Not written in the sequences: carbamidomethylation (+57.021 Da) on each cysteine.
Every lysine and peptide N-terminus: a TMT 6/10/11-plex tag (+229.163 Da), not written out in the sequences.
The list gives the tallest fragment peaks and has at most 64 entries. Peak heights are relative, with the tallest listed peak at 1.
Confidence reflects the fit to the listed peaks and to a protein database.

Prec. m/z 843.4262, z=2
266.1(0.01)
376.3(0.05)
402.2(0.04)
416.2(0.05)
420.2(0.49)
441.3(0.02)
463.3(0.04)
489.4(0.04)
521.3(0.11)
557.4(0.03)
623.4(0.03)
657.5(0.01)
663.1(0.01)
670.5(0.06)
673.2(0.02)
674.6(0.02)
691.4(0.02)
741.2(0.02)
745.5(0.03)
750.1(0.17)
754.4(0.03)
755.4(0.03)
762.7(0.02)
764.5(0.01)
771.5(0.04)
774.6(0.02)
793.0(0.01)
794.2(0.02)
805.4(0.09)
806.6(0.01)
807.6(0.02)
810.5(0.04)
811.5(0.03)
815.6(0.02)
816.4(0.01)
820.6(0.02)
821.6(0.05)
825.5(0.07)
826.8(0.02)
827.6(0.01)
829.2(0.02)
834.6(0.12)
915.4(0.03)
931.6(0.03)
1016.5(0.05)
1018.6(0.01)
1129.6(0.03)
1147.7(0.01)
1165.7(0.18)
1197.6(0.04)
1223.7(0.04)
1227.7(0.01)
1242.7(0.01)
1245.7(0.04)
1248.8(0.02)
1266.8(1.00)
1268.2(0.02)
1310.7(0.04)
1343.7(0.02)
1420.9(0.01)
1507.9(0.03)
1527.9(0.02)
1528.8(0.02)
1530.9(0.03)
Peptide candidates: {"TIIITCSFTPGSC": "99%"}
Modifications: only the fixed ones; Elemental formula: C70[13C]4H121N16[15N]O23S2; Cleavages seen: 9 of 12; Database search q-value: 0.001; Neutral mass: 1684.838 Da
Identified fragments:
266.1,y2
420.2,y4
521.3,y5
755.4,y7
915.4,y8
1016.5,y9
1129.6,y10
557.4,b3
670.5,b4
771.5,b5
931.6,b6
1018.6,b7
1165.7,b8
1266.8,b9
1420.9,b11
1507.9,b12
402.2,y4-H2O
1147.7,b8-H2O
416.2,a2
834.6,precursor-H2O++

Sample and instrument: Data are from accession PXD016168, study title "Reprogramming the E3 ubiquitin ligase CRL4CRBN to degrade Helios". The biological source of the sample is Homo sapiens. Experimental condition: run type: fraction series; strain: Jurkat; material: cells; health: T-cell acute lymphoblastic leukemia cell line; time: 4 hours; tmt channels: vehicle (DMSO) x3, ALV1 1 µM, ALV2 1 µM; fraction: 12. Protease for the digest: trypsin. Fragmentation by CID; spectra measured on Orbitrap Fusion Lumos. Low-resolution MS/MS; allow 0.5 m/z on fragment masses.